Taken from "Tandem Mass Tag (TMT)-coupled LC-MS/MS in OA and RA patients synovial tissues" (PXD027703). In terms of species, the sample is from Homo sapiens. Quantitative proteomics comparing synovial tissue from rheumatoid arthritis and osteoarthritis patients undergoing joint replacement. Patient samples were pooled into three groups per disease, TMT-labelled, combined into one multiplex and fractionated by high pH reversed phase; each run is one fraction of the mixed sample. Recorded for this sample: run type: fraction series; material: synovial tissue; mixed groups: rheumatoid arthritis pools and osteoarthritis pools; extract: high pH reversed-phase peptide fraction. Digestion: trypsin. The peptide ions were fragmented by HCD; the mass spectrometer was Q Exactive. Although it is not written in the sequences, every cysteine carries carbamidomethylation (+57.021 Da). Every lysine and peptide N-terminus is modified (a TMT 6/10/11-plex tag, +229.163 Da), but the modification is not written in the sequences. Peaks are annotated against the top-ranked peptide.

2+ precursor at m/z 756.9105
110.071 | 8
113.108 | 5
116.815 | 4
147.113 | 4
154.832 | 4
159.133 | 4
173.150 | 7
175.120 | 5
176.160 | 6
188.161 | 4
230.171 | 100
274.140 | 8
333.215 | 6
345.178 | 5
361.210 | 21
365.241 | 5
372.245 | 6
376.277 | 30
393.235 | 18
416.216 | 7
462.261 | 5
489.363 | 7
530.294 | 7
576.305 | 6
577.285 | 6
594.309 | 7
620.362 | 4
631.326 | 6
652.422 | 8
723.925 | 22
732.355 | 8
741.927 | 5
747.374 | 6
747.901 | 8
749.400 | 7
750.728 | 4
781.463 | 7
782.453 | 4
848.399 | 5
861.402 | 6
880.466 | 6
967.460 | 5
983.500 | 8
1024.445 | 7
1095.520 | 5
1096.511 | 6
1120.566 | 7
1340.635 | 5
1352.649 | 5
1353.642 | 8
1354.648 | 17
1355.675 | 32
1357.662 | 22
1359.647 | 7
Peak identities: 376.277 is y1 +K, 489.363 is y2 +I, 652.422 is y3 +Y, 781.463 is y4 +E, 1120.566 is y7 +HSD, 393.235 is b1 +Y, 530.294 is b2 +H, 732.355 is b4 +SD, 861.402 is b5 +E, 1024.445 is b6 +Y, 365.241 is a1, 747.901 is parent-H2O 2+, 110.071 is imm. H, 230.171 is whole tag
Suggested sequence: YHSDEYIK
ID confidence: 99%
Not ruled out: n/a
Share of listed intensity explained: 42%
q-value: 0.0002
Protein: Histone deacetylase 2 (HDAC2, Q92769)
Species: Homo sapiens
Neutral mass: 1511.806 Da
Residues the ladder does not order: S3-D4